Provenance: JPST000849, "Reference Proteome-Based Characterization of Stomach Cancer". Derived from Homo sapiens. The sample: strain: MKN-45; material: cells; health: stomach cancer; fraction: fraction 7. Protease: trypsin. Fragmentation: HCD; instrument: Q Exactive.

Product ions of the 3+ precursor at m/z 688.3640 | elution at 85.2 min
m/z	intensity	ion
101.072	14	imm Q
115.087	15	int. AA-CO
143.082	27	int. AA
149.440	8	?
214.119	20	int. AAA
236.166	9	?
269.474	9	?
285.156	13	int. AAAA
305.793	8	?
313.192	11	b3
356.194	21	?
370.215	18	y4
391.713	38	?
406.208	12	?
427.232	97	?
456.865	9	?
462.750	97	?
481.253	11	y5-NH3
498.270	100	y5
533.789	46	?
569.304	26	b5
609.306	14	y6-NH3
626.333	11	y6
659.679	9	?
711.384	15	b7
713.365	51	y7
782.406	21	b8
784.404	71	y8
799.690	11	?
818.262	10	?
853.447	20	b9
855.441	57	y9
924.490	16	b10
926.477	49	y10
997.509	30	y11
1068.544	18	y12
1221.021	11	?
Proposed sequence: LAQQQAAAAAAAAAAASQQGSAK[Label:13C(6)15N(2)], 99%
Elemental formula: C78[13C]6H143N27[15N]2O31 | Calculated mass: 2062.0647 Da | Precursor error: +2.7 ppm | Backbone bonds with an ion: 15 of 22 | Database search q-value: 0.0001 | Organism: Homo sapiens | Precursor neutral mass: 2062.070 Da